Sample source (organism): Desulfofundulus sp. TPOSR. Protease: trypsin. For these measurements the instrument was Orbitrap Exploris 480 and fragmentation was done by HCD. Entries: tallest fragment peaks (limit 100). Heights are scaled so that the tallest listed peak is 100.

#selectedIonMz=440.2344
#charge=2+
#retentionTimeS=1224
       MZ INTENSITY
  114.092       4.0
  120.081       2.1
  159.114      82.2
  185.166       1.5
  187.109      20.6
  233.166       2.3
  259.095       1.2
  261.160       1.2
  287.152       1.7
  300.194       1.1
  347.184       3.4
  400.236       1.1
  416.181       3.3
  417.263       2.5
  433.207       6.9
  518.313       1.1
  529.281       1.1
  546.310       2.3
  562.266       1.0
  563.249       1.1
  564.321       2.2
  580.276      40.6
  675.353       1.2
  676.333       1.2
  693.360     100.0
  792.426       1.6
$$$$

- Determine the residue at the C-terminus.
  Glutamate, E.

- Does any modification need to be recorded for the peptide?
  None.

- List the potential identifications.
  1) SVLFREE (prob. 98%)

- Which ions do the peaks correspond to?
  120.081 -> imm. F, 159.114 -> a2, 187.109 -> b2, 233.166 -> int. LF-CO, 259.095 -> y2-H2O, 261.160 -> int. LF, 300.194 -> b3, 347.184 -> y5²⁺, 416.181 -> y3-NH3, 417.263 -> int. LFR, 433.207 -> y3, 546.310 -> int. LFRE, 562.266 -> y4-H2O, 563.249 -> y4-NH3, 580.276 -> y4, 675.353 -> y5-H2O, 676.333 -> y5-NH3, 693.360 -> y5, 792.426 -> y6

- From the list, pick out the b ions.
  b2 and b3.

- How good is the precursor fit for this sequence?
  The computed m/z is 440.2322; the error is therefore +5.1 ppm.

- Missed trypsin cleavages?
  1 altogether: after R5.